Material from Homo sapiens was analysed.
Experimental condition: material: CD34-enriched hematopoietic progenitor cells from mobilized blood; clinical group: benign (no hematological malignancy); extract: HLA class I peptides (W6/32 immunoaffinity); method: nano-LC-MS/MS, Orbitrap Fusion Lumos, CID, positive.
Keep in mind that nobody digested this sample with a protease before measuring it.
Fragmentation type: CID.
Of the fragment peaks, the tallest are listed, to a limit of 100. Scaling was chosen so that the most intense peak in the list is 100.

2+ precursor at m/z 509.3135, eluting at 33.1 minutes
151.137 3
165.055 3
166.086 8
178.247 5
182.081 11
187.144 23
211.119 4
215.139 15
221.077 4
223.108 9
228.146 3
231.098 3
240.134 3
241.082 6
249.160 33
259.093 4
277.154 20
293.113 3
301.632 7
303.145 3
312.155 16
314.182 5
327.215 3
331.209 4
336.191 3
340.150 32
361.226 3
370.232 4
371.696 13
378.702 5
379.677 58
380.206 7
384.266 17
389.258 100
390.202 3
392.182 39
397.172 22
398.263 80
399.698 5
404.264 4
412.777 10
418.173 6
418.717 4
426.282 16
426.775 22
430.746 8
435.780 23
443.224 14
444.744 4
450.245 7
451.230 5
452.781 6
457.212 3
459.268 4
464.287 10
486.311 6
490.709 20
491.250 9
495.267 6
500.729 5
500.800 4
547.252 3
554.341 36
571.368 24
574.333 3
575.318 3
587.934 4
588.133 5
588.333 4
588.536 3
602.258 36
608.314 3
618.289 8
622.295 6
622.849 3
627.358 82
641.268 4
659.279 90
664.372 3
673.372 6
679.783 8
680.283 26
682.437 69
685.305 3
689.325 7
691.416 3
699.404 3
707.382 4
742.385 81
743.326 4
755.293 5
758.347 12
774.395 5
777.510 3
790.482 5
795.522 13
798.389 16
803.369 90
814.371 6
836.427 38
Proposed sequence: ARVVQKLGF
Chance of being right: 99%
Alternative assignments: none found
Modified residues: none | Elemental formula: C47H80N14O11 | Matched intensity: 26% | Cleavages seen: 7 of 8
Interpreted peaks: 166.086 = y1; 223.108 = y2; 336.191 = y3; 464.287 = y4; 691.416 = y6; 790.482 = y7; 228.146 = b2; 327.215 = b3; 426.282 = b4; 554.341 = b5; 682.437 = b6; 795.522 = b7; 398.263 = b7++; 426.775 = b8++; 575.318 = y5-NH3; 211.119 = b2-NH3; 777.510 = b7-H2O; 389.258 = b7-H2O++; 500.800 = precursor-NH3++
Probable second peptide in the scan: TINAAHVEY [z=2] - 182.081 = y1; 215.139 = b2; 547.252 = y4; 608.314 = b6; 618.289 = y5; 689.325 = y6; 707.382 = b7; 803.369 = y7; 836.427 = b8